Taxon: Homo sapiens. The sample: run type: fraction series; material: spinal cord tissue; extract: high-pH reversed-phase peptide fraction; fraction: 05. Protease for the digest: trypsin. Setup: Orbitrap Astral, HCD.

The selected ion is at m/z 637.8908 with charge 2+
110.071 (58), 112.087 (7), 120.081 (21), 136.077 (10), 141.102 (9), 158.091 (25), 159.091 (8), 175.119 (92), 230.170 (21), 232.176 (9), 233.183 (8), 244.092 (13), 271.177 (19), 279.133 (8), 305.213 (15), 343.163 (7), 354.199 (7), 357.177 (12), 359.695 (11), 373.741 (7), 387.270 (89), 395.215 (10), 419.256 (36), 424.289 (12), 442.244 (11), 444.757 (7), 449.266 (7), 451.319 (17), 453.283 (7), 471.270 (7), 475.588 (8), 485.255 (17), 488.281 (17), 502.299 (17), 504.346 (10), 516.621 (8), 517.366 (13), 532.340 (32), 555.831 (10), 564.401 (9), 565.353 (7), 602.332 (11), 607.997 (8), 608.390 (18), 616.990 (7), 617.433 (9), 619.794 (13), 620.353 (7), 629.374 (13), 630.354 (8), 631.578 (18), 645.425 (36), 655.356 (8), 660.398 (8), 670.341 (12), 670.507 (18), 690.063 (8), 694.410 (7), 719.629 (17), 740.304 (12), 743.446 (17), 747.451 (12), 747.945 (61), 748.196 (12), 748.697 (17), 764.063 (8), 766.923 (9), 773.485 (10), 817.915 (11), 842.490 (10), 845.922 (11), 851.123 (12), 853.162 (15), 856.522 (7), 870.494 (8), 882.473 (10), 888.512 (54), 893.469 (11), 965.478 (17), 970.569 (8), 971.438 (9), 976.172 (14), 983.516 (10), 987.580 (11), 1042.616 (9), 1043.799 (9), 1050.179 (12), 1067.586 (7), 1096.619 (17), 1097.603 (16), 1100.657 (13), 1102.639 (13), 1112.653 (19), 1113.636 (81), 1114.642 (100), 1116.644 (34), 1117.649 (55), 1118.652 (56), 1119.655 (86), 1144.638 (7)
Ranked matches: {"[+304.2071]-NLLQDVLR": "very high"}
Mods: a TMTpro tag on the N-terminus | Theoretical neutral mass: 1273.7679 Da | Mass error: -0.6 ppm | Protein's organism: Homo sapiens | Observed mass: 1273.767 Da
Assignments: {"175.12": "y1+", "387.27": "y3+", "888.51": "b5+", "419.26": "b1+", "645.43": "b3+", "532.34": "b2+", "158.09": "y1-NH3+", "271.18": "y2-NH3+", "743.45": "y6+", "502.30": "y4+", "305.21": "cleaved tag", "1100.66": "b7+", "629.37": "parent-NH3++", "357.18": "LQD internal", "987.58": "b6+", "773.49": "b4+", "504.35": "a2+", "617.43": "a3+", "870.49": "b5-H2O+", "630.35": "y5+", "343.16": "QDV internal", "112.09": "imm. R-NH3", "856.52": "y7+"}